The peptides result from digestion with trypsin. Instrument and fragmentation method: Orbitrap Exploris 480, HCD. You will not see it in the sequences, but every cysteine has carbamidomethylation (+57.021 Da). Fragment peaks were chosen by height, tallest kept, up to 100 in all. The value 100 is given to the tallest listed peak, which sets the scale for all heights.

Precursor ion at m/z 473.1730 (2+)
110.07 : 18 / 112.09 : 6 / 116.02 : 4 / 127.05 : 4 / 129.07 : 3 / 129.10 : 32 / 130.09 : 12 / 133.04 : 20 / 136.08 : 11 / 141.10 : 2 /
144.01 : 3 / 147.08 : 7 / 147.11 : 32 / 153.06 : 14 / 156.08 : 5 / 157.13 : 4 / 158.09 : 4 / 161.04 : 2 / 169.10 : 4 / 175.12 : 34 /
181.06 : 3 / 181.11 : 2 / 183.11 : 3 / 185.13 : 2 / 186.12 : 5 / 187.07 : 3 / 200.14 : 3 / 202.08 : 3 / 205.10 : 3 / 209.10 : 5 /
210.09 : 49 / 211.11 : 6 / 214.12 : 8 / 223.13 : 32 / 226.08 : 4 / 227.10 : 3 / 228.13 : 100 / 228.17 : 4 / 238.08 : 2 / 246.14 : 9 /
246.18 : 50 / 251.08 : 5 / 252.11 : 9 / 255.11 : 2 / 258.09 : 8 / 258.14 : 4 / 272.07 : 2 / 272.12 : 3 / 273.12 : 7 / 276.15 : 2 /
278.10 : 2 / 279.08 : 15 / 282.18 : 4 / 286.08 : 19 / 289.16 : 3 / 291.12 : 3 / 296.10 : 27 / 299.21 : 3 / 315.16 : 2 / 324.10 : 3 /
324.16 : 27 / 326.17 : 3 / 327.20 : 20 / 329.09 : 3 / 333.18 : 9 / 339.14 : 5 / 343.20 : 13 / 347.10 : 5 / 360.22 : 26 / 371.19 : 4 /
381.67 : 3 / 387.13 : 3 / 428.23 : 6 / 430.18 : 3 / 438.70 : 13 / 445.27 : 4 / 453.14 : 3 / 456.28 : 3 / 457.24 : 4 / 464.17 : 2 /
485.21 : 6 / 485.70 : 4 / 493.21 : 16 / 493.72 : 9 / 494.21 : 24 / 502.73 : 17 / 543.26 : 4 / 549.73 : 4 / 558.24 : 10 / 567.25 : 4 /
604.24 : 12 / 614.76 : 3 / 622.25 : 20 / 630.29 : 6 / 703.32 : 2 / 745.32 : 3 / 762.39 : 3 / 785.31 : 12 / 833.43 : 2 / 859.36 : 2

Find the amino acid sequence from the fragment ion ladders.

The precursor m/z of 473.1730 at charge 2+ translates to a neutral mass of 944.331 Da.

The y ladder begins at 19.018 (water plus a proton) and is read from the C-terminus:
y1 147.11: +128.09 = K
y2 276.15: +129.04 = E
y3 333.18: +57.03 = G
y4 493.21: +160.03 = C(+57.02)
y5 622.25: +129.04 = E
y6 785.31: +163.06 = Y
Step from the final y ion to the whole peptide (MH+): 160.03 = C(+57.02)

The b series goes from the N-terminus, and its starting value is a proton (1.007):
b2 324.10: +323.09 = possibly C(+57.02) + Y
b3 453.14: +129.04 = E

The matching peptide is CYECGEK; 944.337 Da is its calculated mass.

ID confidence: high
Matched peaks: y1-H2O (129.10) | y1-NH3 (130.09) | a1 (133.04) | Imm-Y (136.08) | y1 (147.11) | y2-H2O (258.14) | y2 (276.15) | a2 (296.10) | b2 (324.10) | y3 (333.18) | b3 (453.14) | parent-H2O^2+ (464.17) | y4 (493.21) | y5-H2O (604.24) | y5 (622.25) | y6 (785.31)